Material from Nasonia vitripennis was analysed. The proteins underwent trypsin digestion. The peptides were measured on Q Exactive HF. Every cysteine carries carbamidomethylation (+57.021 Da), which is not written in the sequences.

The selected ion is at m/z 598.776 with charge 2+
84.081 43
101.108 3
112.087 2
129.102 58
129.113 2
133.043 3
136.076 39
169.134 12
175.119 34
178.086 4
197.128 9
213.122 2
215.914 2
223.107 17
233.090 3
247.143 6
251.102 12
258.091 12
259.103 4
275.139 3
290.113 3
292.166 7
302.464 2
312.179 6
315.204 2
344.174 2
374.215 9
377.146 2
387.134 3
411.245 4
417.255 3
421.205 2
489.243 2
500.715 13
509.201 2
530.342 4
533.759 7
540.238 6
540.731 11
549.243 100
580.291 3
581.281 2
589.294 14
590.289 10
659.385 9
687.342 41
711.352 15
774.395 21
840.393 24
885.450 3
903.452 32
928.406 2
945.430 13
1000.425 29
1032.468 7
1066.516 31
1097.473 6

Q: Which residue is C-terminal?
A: R = arginine.

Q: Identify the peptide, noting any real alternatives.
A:
1) VPCENGEVHR (secure)

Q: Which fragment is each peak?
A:
549.243	y9^2
175.119	y1
1000.425	y8
840.393	y7
711.352	y6
500.715	y8^2
169.134	a2
540.731	y9-17^2
197.128	b2
312.179	y2
1097.473	y9
540.238	y9-18^2
411.245	y3
387.134	int PCE
133.043	imm C(cam)
129.113	imm R
112.087	imm R-17
Probable co-eluting peptide: KYEDEINKR/2 at m/z 597.81, with b2 292.166, y3 417.255, b3 421.205, y4 530.342, y5 659.385, y7 903.452, y8 1066.516